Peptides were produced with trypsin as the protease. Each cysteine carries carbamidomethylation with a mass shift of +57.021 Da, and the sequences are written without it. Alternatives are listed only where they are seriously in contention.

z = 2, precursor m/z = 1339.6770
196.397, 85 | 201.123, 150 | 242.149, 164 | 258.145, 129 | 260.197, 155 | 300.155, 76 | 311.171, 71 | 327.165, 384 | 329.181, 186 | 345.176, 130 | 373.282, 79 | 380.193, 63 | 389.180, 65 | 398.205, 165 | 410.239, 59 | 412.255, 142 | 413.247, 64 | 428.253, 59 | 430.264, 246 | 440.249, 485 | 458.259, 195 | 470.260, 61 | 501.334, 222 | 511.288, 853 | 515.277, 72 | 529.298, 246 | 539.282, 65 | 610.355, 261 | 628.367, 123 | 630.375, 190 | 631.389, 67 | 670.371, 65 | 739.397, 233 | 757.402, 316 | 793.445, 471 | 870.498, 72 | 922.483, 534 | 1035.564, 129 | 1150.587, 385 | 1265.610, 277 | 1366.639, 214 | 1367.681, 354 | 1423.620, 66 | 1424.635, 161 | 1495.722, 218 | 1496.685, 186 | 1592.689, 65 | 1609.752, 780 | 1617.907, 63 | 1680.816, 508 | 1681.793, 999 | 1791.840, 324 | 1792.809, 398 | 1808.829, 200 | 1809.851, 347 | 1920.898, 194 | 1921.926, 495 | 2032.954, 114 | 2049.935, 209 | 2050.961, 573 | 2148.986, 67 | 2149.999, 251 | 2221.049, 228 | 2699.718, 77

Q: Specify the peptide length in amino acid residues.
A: The peptide is 24 residues long.

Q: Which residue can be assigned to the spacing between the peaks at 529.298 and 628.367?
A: Gap of 99.069 observed, consistent with residue mass 99.068 for valine (V).

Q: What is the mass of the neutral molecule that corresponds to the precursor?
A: The m/z less the proton mass (1.00728), all multiplied by 2, is 2677.339 Da.

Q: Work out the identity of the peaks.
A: 260.197 -> y2; 373.282 -> y3; 501.334 -> y4; 630.375 -> y5; 793.445 -> y6; 922.483 -> y7; 1035.564 -> y8; 1150.587 -> y9; 1265.610 -> y10; 1495.722 -> y12; 1609.752 -> y13; 1680.816 -> y14; 1808.829 -> y15; 1921.926 -> y16; 2050.961 -> y17; 2149.999 -> y18; 2221.049 -> y19; 201.123 -> b2; 345.176 -> b4; 458.259 -> b5; 529.298 -> b6; 628.367 -> b7; 757.402 -> b8; 870.498 -> b9; 1791.840 -> y15-NH3; 2032.954 -> y17-H2O; 327.165 -> b4-H2O; 440.249 -> b5-H2O; 511.288 -> b6-H2O; 610.355 -> b7-H2O; 739.397 -> b8-H2O; 430.264 -> a5; 242.149 -> LQ internal; 258.145 -> LSG internal; 300.155 -> AVE internal; 329.181 -> SGIA internal; 470.260 -> VELQ internal

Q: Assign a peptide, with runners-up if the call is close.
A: SLSGIAVELQANETDDIEYEQIIK, high, 99%

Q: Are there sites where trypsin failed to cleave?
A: It has none.

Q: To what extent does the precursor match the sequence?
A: By calculation the m/z is 1339.6740, which means an error of +2.2 ppm.

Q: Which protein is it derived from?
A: Cofilin (SMACR_12757, A0A8S9A0L3), residues 104 to 127.